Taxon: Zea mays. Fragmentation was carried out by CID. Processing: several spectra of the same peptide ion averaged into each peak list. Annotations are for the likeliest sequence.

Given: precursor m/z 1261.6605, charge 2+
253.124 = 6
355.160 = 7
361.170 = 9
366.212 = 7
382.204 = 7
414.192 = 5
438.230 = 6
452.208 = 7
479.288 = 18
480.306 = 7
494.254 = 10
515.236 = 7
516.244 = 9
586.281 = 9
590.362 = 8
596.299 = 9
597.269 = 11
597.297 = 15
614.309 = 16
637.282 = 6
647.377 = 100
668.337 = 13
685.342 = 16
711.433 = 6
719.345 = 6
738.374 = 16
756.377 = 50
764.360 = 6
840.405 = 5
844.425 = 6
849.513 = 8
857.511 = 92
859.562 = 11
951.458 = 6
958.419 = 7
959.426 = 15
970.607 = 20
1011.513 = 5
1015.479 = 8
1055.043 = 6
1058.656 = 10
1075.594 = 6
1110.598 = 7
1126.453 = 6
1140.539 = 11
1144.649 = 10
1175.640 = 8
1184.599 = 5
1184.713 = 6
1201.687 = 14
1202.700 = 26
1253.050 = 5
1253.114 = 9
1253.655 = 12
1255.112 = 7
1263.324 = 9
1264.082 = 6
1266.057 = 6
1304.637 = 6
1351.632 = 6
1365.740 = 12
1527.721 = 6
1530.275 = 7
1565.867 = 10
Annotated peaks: {"253.124": "y2 +PH", "366.212": "y3 +L", "479.288": "y4 +L", "647.377": "y6 +PA", "857.511": "y8 +PL", "970.607": "y9 +L", "1144.649": "y11 +SS", "1201.687": "y12 +G", "1055.043": "y21++", "1175.640": "y23++ +QL", "414.192": "b4", "515.236": "b5 +T", "614.309": "b6 +V", "685.342": "b7 +A", "756.377": "b8 +A", "958.419": "b10 +SD", "596.299": "b6-H2O", "597.297": "b6-NH3", "738.374": "b8-H2O", "1140.539": "b12-H2O", "1253.114": "p-NH3++"}
Best match: DGQLTVAASDSLYGSSLPLPALLPH [99%]
PTMs: none
Molecular formula: C113H180N28O37
Theoretical neutral mass: 2521.3064 Da
Backbone bonds with an ion: 15 of 24
Stretches of unproven order: D1-G2, Q3-L4, S9-D10, S11-Y13, P18-L19, P20-A21, P24-H25